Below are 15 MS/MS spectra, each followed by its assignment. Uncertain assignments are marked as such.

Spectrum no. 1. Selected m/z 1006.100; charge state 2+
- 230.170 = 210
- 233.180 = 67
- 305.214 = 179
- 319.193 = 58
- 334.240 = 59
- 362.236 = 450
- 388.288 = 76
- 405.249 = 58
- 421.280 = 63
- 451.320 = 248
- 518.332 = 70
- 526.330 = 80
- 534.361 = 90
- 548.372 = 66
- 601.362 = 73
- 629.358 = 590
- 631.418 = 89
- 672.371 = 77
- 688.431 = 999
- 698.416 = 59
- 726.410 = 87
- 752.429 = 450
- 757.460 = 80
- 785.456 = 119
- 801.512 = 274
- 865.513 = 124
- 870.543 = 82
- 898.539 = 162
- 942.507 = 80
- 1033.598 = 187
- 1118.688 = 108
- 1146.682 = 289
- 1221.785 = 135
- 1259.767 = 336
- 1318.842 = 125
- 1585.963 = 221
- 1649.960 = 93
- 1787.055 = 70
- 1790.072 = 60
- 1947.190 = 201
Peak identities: y1 +K(+304.21) = 451.320, y4 +P(+15.99)GM = 752.429, y5 +L = 865.513, y13 = 1649.960, b1 +(+304.21)-G = 362.236, b4 +PP(+15.99)G = 629.358, b5 +P = 726.410, b8 +PPL = 1033.598, b9 +I = 1146.682, b10 +L = 1259.767, a1 = 334.240, a4 = 601.362, a5 = 698.416, a9 = 1118.688, int. PPPL = 405.249, int. PPLI = 421.280, int. PPPLI = 518.332, int. PPLIL = 534.361, int. PPPLIL = 631.418, whole tag = 305.214
Assignment: (+304.21)-GPP(+15.99)GPPPLILP(+15.99)GMK(+304.21) (confidence 50%); or (+304.21)-GPP(+15.99)GPPPLILPGM(+15.99)K(+304.21) (confidence 15%)
Neutral mass: 2010.185 Da

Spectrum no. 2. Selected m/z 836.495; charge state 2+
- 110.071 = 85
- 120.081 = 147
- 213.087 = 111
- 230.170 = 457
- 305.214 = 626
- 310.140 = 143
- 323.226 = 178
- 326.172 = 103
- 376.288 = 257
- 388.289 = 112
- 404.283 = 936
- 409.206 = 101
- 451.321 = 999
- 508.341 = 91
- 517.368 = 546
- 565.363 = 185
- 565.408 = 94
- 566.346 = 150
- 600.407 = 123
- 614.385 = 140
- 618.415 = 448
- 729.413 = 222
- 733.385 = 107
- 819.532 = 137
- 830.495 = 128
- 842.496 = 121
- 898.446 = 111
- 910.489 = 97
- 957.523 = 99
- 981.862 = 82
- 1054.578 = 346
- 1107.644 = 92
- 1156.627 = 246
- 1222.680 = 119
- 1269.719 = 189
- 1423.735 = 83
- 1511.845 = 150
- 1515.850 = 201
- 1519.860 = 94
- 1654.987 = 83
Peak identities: y1 +K(+304.21) = 451.321, y2 +N(+0.98) = 566.346, y3 +Y = 729.413, y4 +L = 842.496, y5 +D = 957.523, y6 +P = 1054.578, b1 +(+304.21)-V = 404.283, b2 +L = 517.368, b3 +T = 618.415, b5 +PD = 830.495, b3-H2O = 600.407, a1 = 376.288, int. PD = 213.087, int. PDL = 326.172, whole tag = 305.214
Assignment: (+304.21)-VLTPDLYN(+0.98)K(+304.21) (confidence 90%)
Modifications: a TMTpro tag on the N-terminus, deamidation on N8 and a TMTpro tag on K9 | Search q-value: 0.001 | Source protein: Creatine kinase M-type (Ckm, P07310) | Neutral mass: 1670.975 Da

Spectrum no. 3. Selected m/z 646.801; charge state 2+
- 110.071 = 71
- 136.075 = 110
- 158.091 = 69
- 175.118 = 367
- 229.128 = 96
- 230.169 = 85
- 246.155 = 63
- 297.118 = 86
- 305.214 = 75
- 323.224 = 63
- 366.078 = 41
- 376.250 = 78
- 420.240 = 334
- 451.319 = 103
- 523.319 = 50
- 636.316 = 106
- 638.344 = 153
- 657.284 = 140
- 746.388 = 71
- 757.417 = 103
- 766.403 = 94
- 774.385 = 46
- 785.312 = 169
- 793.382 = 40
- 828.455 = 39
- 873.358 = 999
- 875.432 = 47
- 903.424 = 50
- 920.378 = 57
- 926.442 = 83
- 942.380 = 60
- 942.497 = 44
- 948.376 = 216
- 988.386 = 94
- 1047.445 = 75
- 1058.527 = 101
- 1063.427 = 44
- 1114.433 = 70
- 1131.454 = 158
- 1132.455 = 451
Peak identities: y1 +R = 175.118, y2 +A = 246.155, y5 +C[+45.9877]YV = 657.284, y7 +SE = 873.358, b1 +[+304.2071]-N[+0.9840] = 420.240, b3 +SE = 636.316, b4 +C[+45.9877] = 785.312, b5 +Y = 948.376, b6 +V = 1047.445, y1-NH3 = 158.091, y2-NH3 = 229.128, a5 = 920.378, int. SEC[+45.9877] = 366.078, immonium Y = 136.075, whole tag = 305.214
Assignment: [+304.2071]-N[+0.9840]SEC[+45.9877]YVAR (confidence 90%)
Source protein: Titin (Ttn, A2ASS6) | Neutral mass: 1291.587 Da

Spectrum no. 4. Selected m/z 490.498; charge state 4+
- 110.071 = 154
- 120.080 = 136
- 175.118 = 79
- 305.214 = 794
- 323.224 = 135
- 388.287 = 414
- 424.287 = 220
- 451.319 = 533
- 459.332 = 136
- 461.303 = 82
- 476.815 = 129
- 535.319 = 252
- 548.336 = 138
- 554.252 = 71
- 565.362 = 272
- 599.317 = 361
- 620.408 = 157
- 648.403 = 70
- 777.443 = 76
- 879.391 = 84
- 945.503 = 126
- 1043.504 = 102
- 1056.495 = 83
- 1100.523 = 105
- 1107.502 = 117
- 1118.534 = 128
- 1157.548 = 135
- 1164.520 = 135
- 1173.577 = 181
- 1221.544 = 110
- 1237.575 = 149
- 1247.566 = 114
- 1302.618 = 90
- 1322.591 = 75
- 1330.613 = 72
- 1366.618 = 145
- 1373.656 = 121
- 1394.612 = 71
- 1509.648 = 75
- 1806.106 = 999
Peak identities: y1 +K(+304.21) = 451.319, y2 +N = 565.362, y7 = 1118.534, y8 +E = 1247.566, b2 +(+304.21)-FM(+15.99) = 599.317, b6 = 1107.502, b7 +G = 1164.520, b9 +TE = 1394.612, y2-NH3 = 548.336, y4-H2O = 777.443, y7-H2O = 1100.523, b2-CH4SO = 535.319, b3-CH4SO = 648.403, b6-CH4SO = 1043.504, b9-CH4SO = 1330.613, a1 = 424.287, a9 = 1366.618, immonium F = 120.080, whole tag = 305.214
Assignment: (+304.21)-FM(+15.99)IELDGTENK(+304.21) with a calcium ion in place of two protons (+37.947 Da) (unlocalised) (confidence 90%)
Source protein: Beta-enolase (Eno3, P21550) | Neutral mass: 1957.963 Da

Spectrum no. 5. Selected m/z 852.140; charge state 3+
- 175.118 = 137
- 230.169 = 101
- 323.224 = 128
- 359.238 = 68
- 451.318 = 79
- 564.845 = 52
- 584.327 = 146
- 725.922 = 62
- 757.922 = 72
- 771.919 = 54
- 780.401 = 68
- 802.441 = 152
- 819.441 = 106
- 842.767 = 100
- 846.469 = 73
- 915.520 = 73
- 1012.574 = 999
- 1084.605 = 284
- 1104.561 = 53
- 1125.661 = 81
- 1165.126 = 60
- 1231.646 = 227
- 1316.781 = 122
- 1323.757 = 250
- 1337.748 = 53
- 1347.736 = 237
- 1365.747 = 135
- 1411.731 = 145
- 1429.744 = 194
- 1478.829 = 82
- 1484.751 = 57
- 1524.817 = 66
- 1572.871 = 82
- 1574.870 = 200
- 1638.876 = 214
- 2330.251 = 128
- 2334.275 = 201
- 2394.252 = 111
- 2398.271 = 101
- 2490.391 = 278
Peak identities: y1 +R = 175.118, y5 = 1012.574, y6 +I = 1125.661, b7 = 1429.744, b8(2+) +I = 771.919, b7-CH4SO = 1365.747, b7-H2O = 1411.731, b8-CH4SO = 1478.829, b8-H2O = 1524.817, p-NH3(3+) = 846.469
Assignment: (+304.21)-AK(+304.21)M(+15.99)TDEEIM(+31.99)EK(+304.21)LR (confidence 35%)
Neutral mass: 2553.398 Da

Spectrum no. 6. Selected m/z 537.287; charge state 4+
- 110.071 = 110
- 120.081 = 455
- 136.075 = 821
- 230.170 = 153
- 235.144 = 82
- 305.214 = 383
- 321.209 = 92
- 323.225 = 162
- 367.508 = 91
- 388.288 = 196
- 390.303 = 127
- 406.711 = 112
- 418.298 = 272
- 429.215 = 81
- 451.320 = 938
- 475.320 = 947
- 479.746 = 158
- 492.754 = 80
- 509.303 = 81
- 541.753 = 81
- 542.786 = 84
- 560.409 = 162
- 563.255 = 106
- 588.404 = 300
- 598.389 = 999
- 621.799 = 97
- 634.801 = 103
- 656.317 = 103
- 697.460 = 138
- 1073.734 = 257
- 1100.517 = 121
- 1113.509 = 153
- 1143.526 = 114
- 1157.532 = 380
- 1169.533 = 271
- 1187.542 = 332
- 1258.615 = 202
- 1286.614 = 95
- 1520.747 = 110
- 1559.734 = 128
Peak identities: y1 +K(+304.21) = 451.320, y2 +F = 598.389, y3 +V = 697.460, b1 +(+304.21)-L = 418.298, b2 +G = 475.320, b3 +L = 588.404, b7 = 1100.517, b8 +S = 1187.542, b9 +V = 1286.614, b8-H2O = 1169.533, a1 = 390.303, a3 = 560.409, a9 = 1258.615, immonium F = 120.081, immonium Y = 136.075, whole tag = 305.214
Assignment: (+304.21)-LGLTEEDSVYVFK(+304.21) with a calcium ion in place of two protons (+37.947 Da) (unlocalised) (confidence 90%)
Source protein: Calsequestrin-1 (Casq1, O09165) | Neutral mass: 2145.119 Da

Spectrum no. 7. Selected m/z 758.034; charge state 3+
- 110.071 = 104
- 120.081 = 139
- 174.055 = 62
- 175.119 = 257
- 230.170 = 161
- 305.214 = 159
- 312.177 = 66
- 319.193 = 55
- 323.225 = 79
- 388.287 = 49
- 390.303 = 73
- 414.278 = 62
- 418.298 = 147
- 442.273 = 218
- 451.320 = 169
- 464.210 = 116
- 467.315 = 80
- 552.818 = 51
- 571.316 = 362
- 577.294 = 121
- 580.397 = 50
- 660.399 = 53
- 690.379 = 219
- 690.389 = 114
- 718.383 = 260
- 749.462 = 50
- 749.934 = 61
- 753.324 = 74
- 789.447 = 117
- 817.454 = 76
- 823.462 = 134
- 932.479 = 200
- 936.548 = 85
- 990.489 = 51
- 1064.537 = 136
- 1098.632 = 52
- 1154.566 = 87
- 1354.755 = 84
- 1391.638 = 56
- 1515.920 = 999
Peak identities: y1 +R = 175.119, y4 +SSD = 464.210, y5 +L = 577.294, y6 +L = 690.379, y7 +V = 789.447, y9 +GW(+31.99) = 1064.537, b1 +(+304.21)-H = 442.273, b2 +E = 571.316, b3 +F = 718.383, b4 +V = 817.454, b5 +D = 932.479, y8-NH3 = 990.489, y12-CH4SO = 1391.638, a1 = 414.278, a3 = 690.389, immonium H = 110.071, immonium F = 120.081, whole tag = 305.214
Assignment: (+304.21)-HEFVDM(+15.99)EGW(+31.99)VLLSSDR (confidence 90%)
Modifications: a TMTpro tag on the N-terminus, oxidation on M6 and dioxidation on W9 | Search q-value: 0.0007 | Source protein: Laminin subunit alpha-5 (Lama5, Q61001) | Neutral mass: 2271.080 Da

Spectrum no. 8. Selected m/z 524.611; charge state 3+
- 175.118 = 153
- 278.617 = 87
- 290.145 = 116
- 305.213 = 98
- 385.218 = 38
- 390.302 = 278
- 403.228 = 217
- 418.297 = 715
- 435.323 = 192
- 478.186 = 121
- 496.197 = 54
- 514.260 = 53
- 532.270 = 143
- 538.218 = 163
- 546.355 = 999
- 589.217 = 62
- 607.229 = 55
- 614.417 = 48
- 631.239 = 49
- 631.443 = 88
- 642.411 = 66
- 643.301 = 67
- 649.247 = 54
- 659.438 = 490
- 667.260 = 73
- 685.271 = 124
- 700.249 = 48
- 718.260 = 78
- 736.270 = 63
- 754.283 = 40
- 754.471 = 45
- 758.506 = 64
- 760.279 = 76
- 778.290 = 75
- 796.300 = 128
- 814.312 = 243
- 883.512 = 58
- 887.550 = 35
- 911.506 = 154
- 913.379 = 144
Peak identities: y1 +R = 175.118, y2 +D = 290.145, y3 +L = 403.228, y4(2+) +E(+23.96) = 278.617, y5 +E = 685.271, y6 +E = 814.312, y7 +V = 913.379, b1 +(+304.21)-I = 418.297, b2 +Q = 546.355, b3 +L = 659.438, b4 +V = 758.506, b5 +E = 887.550, y3-H2O = 385.218, y4-H2O = 538.218, y5-H2O = 667.260, y6-H2O = 796.300, b3-NH3 = 642.411, a1 = 390.302, a3 = 631.443, whole tag = 305.213
Assignment: (+304.21)-IQLVEEELDR and an aluminium ion in place of three protons (+23.958 Da), position not fixed by the fragments (confidence 90%)
Neutral mass: 1570.811 Da

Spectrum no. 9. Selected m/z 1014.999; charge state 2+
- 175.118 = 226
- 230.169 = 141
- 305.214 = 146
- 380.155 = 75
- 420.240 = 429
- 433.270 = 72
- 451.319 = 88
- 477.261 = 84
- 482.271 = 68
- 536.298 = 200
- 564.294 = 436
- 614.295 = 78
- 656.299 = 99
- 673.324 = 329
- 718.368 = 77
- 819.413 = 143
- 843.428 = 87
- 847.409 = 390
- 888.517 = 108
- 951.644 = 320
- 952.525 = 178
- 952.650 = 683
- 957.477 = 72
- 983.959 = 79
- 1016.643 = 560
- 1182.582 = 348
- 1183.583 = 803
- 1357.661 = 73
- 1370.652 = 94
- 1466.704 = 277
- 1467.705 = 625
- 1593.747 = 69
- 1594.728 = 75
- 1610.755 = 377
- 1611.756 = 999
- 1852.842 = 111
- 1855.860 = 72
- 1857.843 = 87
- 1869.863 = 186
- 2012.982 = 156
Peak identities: y1 +R = 175.118, y7 = 673.324, y9 +GL = 843.428, y10 +N = 957.477, y13 +PGA = 1182.582, b1 +(+304.21)-D = 420.240, b2 +G = 477.261, b3 +S = 564.294, b5 +PG = 718.368, b6 +E = 847.409, y7-NH3 = 656.299, a3 = 536.298, a6 = 819.413, whole tag = 305.214
Assignment: (+304.21)-DGSPGEPGANGLP(+15.99)GAAGER (confidence 70%)
Neutral mass: 2027.983 Da

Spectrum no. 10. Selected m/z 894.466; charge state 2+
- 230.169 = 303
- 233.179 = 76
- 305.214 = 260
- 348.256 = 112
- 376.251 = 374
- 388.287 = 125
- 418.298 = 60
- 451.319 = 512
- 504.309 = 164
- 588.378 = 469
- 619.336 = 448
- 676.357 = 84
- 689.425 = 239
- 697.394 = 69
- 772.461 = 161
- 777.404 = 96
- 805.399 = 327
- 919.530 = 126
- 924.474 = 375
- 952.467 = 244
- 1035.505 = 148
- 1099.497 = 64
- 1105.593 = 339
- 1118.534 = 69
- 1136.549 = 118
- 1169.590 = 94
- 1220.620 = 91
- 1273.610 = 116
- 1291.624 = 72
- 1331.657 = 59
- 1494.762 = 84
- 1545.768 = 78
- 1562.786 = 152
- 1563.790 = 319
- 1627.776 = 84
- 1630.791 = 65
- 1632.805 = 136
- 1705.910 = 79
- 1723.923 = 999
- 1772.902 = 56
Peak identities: y1 +K(+304.21) = 451.319, y2 +H = 588.378, y3 +T = 689.425, y7 = 1169.590, b1 +(+304.21)-A = 376.251, b2 +Q = 504.309, b3 +N(+0.98) = 619.336, b4 +G = 676.357, b5 +E = 805.399, b6 +F = 952.467, b7 +M(+15.99) = 1099.497, y4-CH4SO = 772.461, y5-CH4SO = 919.530, y7-CH4SO = 1105.593, y8-CH4SO = 1220.620, b7-CH4SO = 1035.505, b8-CH4SO = 1136.549, b9-CH4SO = 1273.610, a1 = 348.256, a5 = 777.404, a6 = 924.474, whole tag = 305.214
Assignment: (+304.21)-AQN(+0.98)GEFM(+15.99)THK(+304.21) (confidence 99%)
Modifications: a TMTpro tag on the N-terminus, deamidation on N3, oxidation on M7 and a TMTpro tag on K10 | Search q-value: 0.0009 | Source protein: Caldesmon 1 (Cald1, E9QA15) | Neutral mass: 1786.917 Da

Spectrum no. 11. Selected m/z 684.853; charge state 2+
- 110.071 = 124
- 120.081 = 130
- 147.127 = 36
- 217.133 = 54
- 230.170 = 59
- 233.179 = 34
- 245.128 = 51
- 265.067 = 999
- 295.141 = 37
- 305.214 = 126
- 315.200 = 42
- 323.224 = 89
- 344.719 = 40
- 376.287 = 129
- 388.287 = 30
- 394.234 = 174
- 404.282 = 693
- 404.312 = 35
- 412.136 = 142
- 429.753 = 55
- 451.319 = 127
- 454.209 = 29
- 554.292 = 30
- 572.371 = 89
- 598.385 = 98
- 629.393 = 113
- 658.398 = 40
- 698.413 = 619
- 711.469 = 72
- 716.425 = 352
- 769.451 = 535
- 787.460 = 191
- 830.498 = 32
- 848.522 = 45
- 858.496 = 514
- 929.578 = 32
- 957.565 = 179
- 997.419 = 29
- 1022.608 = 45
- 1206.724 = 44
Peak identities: y2 +PC[+45.9877] = 265.067, y3 +F = 412.136, b1 +[+304.2071]-V = 404.282, b3 +PA = 572.371, b4 +G = 629.393, b5 +S = 716.425, b6 +A = 787.460, b7 +A = 858.496, b8 +V = 957.565, b5-H2O = 698.413, b6-H2O = 769.451, a1 = 376.287, a7 = 830.498, int. FP-CO = 217.133, int. FP = 245.128, immonium F = 120.081, whole tag = 305.214
Assignment: [+304.2071]-VPAGSAAVFPC[+45.9877] (confidence 90%)
Source protein: Basement membrane-specific heparan sulfate proteoglycan core protein (Hspg2, Q05793) | Neutral mass: 1367.691 Da

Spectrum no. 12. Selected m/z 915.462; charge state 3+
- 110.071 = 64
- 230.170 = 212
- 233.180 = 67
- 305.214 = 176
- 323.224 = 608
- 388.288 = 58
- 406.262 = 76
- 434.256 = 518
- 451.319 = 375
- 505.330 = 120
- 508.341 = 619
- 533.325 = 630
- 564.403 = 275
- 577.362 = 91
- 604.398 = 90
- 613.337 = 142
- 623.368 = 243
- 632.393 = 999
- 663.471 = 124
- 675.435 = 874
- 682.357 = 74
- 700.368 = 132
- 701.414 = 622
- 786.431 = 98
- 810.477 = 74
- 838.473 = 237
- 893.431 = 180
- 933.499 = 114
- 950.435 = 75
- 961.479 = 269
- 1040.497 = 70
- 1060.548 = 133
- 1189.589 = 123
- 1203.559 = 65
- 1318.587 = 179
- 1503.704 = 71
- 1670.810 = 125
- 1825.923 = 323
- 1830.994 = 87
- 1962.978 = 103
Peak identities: y1 +K(+304.21) = 451.319, y2 +L = 564.403, y3 +V = 663.471, b3 +(+304.21)-NGH = 613.337, b4 +S = 700.368, b6 +FN = 961.479, b7 +V = 1060.548, b8 +E = 1189.589, b4-H2O = 682.357, immonium H = 110.071, whole tag = 305.214
Assignment: (+304.21)-NGHSFNVEFDDSQDNAVLK(+304.21) (confidence 90%)
Modifications: a TMTpro tag on the N-terminus and a TMTpro tag on K19 | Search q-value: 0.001 | Neutral mass: 2743.364 Da | Cleavage: one end was not made by the enzyme

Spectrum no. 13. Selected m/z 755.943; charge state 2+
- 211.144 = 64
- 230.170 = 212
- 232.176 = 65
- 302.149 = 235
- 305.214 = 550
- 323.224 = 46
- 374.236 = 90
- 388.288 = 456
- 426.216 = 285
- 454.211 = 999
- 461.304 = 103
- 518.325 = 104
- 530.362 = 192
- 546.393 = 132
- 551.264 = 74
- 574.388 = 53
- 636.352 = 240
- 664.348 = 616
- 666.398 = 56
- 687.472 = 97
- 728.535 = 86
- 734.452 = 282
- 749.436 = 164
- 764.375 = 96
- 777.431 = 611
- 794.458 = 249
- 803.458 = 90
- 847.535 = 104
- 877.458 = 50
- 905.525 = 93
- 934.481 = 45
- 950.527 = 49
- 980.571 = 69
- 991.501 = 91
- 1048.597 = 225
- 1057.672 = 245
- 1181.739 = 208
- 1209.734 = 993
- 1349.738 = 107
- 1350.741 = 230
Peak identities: y2 +PW = 302.149, y3 +K[+304.2071] = 734.452, y4 +L = 847.535, y6 +PL = 1057.672, b1 +[+304.2071]-C[+45.9877] = 454.211, b2 +P = 551.264, b3 +L = 664.348, b4 +L = 777.431, b5 +K[+304.2071] = 1209.734, a1 = 426.216, a3 = 636.352, a4 = 749.436, a5 = 1181.739, int. PL = 211.144, int. K[+304.2071]P = 530.362, int. LK[+304.2071] = 546.393, whole tag = 305.214
Assignment: [+304.2071]-C[+45.9877]PLLK[+304.2071]PW (confidence 70%)
Neutral mass: 1509.871 Da

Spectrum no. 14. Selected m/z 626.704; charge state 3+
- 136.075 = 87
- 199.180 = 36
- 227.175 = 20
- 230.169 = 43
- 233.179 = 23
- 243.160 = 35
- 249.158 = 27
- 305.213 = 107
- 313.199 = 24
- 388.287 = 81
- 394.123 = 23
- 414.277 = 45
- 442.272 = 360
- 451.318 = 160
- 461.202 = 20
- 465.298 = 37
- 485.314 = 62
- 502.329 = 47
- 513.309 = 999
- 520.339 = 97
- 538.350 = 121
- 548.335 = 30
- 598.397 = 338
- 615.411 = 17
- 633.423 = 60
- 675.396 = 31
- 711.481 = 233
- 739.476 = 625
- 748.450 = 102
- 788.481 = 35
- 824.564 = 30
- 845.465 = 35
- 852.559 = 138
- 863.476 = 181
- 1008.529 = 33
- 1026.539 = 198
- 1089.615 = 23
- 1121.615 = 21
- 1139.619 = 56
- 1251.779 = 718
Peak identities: y1 +K(+304.21) = 451.318, y2 +S(-18.01) = 520.339, y3 +L = 633.423, y4 +D = 748.450, y5 +D = 863.476, y6 +Y = 1026.539, y7 +I = 1139.619, b1 +(+304.21)-H = 442.272, b2 +A = 513.309, b4 +LI = 739.476, b5 +I = 852.559, y2-H2O = 502.329, y3-H2O = 615.411, y5-H2O = 845.465, y6-H2O = 1008.529, y7-H2O = 1121.615, a1 = 414.277, a2 = 485.314, a3 = 598.397, a4 = 711.481, a5 = 824.564, int. LI-CO = 199.180, int. LI = 227.175, int. YDD = 394.123, immonium Y = 136.075, whole tag = 305.213
Assignment: (+304.21)-HALIIYDDLS(-18.01)K(+304.21) (confidence 80%); or (+304.21)-HALIIYDD(-18.01)LSK(+304.21) (confidence 5%)
Neutral mass: 1877.090 Da

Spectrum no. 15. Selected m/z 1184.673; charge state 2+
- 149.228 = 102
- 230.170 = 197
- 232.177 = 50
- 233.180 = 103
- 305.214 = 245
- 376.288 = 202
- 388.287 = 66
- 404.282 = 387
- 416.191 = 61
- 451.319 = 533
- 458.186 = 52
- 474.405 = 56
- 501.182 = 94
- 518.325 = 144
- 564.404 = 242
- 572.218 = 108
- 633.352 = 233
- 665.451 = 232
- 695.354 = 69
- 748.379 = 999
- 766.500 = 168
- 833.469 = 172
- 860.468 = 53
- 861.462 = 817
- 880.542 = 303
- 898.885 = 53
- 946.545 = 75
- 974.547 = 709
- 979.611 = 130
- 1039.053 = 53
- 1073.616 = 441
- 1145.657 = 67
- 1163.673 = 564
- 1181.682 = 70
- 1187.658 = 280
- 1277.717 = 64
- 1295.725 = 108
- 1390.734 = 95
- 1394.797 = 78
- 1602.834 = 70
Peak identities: y1 +K(+304.21) = 451.319, y2 +L = 564.404, y3 +T = 665.451, y4 +T = 766.500, y5 +N = 880.542, y6 +V = 979.611, y7 +W(+15.99) = 1181.682, y8 +N = 1295.725, y9 +V = 1394.797, b1 +(+304.21)-V = 404.282, b2 +N = 518.325, b3 +D = 633.352, b4 +D = 748.379, b5 +I = 861.462, b6 +I = 974.547, b7 +V = 1073.616, b8 +N = 1187.658, b11 +W(+15.99)VN = 1602.834, y7-H2O = 1163.673, y8-H2O = 1277.717, a1 = 376.288, a5 = 833.469, a6 = 946.545, int. VNW(+15.99) = 416.191, int. NDDI = 458.186, whole tag = 305.214
Assignment: (+304.21)-VNDDIIVNW(+15.99)VNTTLK(+304.21) (confidence 90%)
Modifications: a TMTpro tag on the N-terminus, oxidation on W9 and a TMTpro tag on K15 | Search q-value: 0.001 | Source protein: Plastin-2 (Lcp1, Q61233) | Neutral mass: 2367.331 Da

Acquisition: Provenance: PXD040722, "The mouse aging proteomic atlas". Biological source: Mus musculus. Proteolytic enzyme: trypsin. Acquisition was done on Orbitrap Fusion Lumos.